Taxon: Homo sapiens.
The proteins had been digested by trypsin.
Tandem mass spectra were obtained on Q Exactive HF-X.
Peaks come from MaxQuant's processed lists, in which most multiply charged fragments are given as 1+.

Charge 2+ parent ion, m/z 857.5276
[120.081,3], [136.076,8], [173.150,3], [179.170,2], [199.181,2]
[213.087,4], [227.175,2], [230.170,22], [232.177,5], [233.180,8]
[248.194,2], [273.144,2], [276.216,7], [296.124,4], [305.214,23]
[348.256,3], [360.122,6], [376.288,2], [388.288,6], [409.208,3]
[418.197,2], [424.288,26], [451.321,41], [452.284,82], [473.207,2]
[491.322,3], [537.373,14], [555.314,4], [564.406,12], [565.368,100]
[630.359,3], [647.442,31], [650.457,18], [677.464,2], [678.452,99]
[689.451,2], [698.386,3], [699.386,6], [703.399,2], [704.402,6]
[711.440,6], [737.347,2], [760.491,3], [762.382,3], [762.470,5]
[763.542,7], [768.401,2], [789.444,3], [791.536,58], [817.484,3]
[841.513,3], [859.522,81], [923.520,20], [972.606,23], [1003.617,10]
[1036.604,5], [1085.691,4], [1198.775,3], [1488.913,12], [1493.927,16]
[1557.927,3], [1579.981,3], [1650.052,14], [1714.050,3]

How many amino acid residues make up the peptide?
Length: 9 residues.

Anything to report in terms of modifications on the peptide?
Yes, the peptide bears a TMTpro tag on the N-terminus, oxidation on M7 and a TMTpro tag on K9.

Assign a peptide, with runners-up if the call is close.
[+304.2071]-FLILPDM[+15.9949]LK[+304.2071] 99%

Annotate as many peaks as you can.
- Imm-F, 120.081
- LI-CO internal, 199.181
- PD internal, 213.087
- LI internal, 227.175
- cleaved tag, 305.214
- PDM[+15.9949] internal, 360.122
- a1, 424.288
- y1, 451.321
- b1, 452.284
- LPDM[+15.9949] internal, 473.207
- a2, 537.373
- y2, 564.406
- b2, 565.368
- y3-CH4SO, 647.442
- a3, 650.457
- b3, 678.452
- y3, 711.440
- y4-CH4SO, 762.470
- a4, 763.542
- b4, 791.536
- y5-CH4SO, 859.522
- y5, 923.520
- y6-CH4SO, 972.606
- b6, 1003.617
- y6, 1036.604
- y7-CH4SO, 1085.691
- y8-CH4SO, 1198.775
- parent, 1714.050

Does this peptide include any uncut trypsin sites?
Zero.

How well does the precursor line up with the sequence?
Theoretical m/z 857.5271; mass error +0.6 ppm.

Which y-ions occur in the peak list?
y1, y2, y3, y5 and y6.